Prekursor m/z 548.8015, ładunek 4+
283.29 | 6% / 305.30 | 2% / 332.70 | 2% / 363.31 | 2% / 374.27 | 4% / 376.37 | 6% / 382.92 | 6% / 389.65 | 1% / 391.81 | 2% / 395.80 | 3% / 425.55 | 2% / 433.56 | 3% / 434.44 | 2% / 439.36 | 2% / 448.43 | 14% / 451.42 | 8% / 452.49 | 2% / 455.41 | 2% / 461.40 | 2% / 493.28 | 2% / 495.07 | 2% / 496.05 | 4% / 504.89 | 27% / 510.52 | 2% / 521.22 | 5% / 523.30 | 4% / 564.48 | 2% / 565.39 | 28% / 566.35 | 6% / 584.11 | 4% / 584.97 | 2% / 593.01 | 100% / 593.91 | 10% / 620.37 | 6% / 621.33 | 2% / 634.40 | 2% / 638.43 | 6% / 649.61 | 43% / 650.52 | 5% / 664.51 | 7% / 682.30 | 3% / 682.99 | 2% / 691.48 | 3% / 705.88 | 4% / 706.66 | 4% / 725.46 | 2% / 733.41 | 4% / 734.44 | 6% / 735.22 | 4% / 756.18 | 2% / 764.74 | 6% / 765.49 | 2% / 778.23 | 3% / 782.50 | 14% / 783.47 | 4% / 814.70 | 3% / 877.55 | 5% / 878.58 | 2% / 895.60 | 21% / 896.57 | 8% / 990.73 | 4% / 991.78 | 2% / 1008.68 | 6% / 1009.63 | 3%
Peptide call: [+304.2054]-AFDSGIIPM[+15.9949]EFVNK[+304.2054]
Confidence: 99%
Backbone bonds with an ion: 10 of 13 | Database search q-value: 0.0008 | Source protein: ATP-citrate synthase (Acly, P16638) | Protein positions: 948-961 | Observed mass: 2191.177 Da | Residues whose order the peaks leave open: F2-D3, P8-E10
Explained peaks: 451.42 -> y1+ | 565.39 -> y2+ | 664.51 -> y3+ | 593.01 -> y7++ | 649.61 -> y8++ | 376.37 -> b1+ | 638.43 -> b3+ | 725.46 -> b4+ | 782.50 -> b5+ | 895.60 -> b6+ | 448.43 -> b6++ | 1008.68 -> b7+ | 504.89 -> b7++ | 691.48 -> b10++ | 877.55 -> b6-H2O+ | 452.49 -> y1+ 13C | 566.35 -> y2+ 13C | 783.47 -> b5+ 13C | 878.58 -> b6-H2O+ 13C | 896.57 -> b6+ 13C | 1009.63 -> b7+ 13C

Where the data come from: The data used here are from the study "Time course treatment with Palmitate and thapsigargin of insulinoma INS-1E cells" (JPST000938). Source species: Rattus rattus. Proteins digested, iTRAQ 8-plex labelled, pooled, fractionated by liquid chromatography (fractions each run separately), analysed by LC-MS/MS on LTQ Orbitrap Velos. The sample: material: INS-1E insulinoma cells; strain: INS-1E. Proteolysis: trypsin. The instrument in this experiment was LTQ Orbitrap Velos; ions were fragmented by CID. Low-resolution MS/MS; allow 0.5 m/z on fragment masses.